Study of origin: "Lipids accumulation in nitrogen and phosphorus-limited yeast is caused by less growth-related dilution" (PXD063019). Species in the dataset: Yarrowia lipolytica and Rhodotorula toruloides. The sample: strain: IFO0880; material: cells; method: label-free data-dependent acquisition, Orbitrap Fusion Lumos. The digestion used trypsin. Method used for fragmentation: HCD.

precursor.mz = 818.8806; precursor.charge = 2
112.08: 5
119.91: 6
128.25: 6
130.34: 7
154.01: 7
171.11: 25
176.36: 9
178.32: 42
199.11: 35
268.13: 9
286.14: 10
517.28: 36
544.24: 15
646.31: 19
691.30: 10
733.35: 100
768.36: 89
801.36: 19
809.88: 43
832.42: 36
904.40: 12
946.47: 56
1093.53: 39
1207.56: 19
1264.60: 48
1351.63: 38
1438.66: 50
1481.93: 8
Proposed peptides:
1. TPSSGNFNVSEGGGQAK (prob. 0.99)
Calculated mass: 1635.7489 Da | Precursor error: -1.4 ppm | Cleavages seen: 11 of 16 | Protein: BY PROTMAP: gi|472588711|gb|EMS26183.1| zinc finger, RING-type protein [Rhodosporidium toruloides NP11] gi|647396501|emb|CDR38769.1| RHTO0S03e13036g1_1 [Rhodosporidium toruloides] (FGENESH: predicted gene_17.8, A0A0K3CNW0) | Protein's organism: Rhodotorula toruloides | Neutral mass: 1635.747 Da | Order not shown by the fragments: G12-K17
Peak assignments:
| m/z | ion |
|---|---|
| 171.11 | a2 |
| 199.11 | b2 |
| 268.13 | b3-H2O |
| 286.14 | b3 |
| 517.28 | y6 |
| 544.24 | b6 |
| 646.31 | y7 |
| 691.30 | b7 |
| 733.35 | y8 |
| 768.36 | y16++ |
| 809.88 | precursor-H2O++ |
| 832.42 | y9 |
| 904.40 | b9 |
| 946.47 | y10 |
| 1093.53 | y11 |
| 1207.56 | y12 |
| 1264.60 | y13 |
| 1351.63 | y14 |
| 1438.66 | y15 |